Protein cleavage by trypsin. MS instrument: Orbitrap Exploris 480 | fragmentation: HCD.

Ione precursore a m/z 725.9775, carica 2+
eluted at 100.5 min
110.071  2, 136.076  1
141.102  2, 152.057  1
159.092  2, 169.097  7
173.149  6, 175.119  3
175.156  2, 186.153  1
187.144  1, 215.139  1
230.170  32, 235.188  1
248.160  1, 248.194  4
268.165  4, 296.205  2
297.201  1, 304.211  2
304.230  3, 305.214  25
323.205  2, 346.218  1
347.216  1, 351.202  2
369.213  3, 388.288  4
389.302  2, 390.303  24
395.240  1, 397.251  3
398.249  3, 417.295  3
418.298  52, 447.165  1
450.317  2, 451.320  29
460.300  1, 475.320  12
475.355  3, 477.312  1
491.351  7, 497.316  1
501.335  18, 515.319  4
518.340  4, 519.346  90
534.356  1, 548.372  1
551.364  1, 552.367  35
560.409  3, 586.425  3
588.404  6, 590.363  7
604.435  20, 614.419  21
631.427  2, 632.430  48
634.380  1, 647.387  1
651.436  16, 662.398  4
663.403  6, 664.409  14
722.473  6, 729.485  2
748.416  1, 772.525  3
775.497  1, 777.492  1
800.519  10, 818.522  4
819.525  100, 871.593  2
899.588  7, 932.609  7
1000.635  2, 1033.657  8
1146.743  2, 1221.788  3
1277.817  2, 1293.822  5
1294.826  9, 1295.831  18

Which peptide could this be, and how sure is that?
[+304.2071]-LTIPAVTK[+304.2071], 99%

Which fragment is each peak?
141.102  int(PA-CO)
169.097  int(PA)
187.144  int(TI-CO)
215.139  int(TI)
268.165  int(PAV)
305.214  cleaved tag
369.213  int(PAVT)
390.303  a_1
418.298  b_1
451.320  y_1
491.351  a_2
501.335  b_2-H2O
519.346  b_2
534.356  y_2-H2O
552.367  y_2
604.435  a_3
614.419  b_3-H2O
632.430  b_3
651.436  y_3
722.473  y_4
729.485  b_4
772.525  a_5
800.519  b_5
819.525  y_5
871.593  a_6
899.588  b_6
932.609  y_6
1000.635  b_7
1033.657  y_7

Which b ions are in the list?
b1, b2, b3, b4, b5, b6 and b7.

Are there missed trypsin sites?
None.

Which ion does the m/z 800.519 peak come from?
m/z 800.519 is labelled b_5, which refers to the first 5 residues (LTIPA), charge 1+.

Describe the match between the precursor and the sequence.
Calculated m/z 725.9781 implies an error of -0.8 ppm.